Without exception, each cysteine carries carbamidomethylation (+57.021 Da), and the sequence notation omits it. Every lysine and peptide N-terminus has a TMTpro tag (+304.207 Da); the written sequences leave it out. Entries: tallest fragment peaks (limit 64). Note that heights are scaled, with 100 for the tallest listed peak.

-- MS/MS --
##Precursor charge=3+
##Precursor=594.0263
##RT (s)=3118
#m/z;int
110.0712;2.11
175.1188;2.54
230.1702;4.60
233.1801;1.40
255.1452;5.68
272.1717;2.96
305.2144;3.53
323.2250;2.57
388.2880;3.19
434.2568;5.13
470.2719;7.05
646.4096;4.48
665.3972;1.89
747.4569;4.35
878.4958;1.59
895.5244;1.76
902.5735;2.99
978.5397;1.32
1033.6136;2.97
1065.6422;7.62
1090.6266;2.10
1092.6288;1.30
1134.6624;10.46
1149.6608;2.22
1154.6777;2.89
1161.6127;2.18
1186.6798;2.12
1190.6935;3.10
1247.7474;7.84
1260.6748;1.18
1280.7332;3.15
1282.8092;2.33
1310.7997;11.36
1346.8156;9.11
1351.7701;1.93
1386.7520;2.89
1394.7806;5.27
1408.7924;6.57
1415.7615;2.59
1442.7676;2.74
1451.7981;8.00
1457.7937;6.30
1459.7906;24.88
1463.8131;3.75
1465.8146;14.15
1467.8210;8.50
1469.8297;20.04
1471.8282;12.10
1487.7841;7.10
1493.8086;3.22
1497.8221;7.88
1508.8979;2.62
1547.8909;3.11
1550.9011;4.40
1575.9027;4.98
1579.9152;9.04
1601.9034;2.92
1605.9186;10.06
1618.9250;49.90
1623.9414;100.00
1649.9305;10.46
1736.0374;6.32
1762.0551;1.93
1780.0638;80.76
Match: EVITMKPTPR, high
Elemental formula: C67[13C]14H140N16[15N]4O21S
Calculated monoisotopic mass: 1779.0574 Da
Mass error: -0.2 ppm
Explained intensity: 31%
Cleavages seen: 8 of 9
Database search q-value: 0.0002
Fragment assignments:
| m/z | ion |
|---|---|
| 1780.0638 | parent |
| 1310.7997 | b(6) |
| 1134.6624 | y(7) |
| 1346.8156 | y(9) |
| 1247.7474 | y(8) |
| 470.2719 | y(4) |
| 255.1452 | y(2)-NH3 |
| 434.2568 | b(1) |
| 646.4096 | b(3) |
| 747.4569 | b(4) |
| 305.2144 | whole tag |
| 902.5735 | y(5) |
| 1033.6136 | y(6) |
| 272.1717 | y(2) |
| 1508.8979 | b(8) |
| 175.1188 | y(1) |
| 1282.8092 | a(6) |
| 665.3972 | y(9)-NH3++ |
| 878.4958 | b(5) |

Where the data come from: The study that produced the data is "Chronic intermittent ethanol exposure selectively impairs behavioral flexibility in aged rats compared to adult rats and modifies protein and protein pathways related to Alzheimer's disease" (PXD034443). Material from Rattus norvegicus was analysed. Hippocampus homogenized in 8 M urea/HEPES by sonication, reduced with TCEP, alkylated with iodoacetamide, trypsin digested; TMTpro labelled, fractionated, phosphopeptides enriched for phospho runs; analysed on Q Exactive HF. Sample details: material: hippocampus; time: young adult (8 weeks old at start); tmt mix: ethanol gavage and water gavage rats; fraction: 12. Digestion enzyme: trypsin. Source instrument: Q Exactive HF.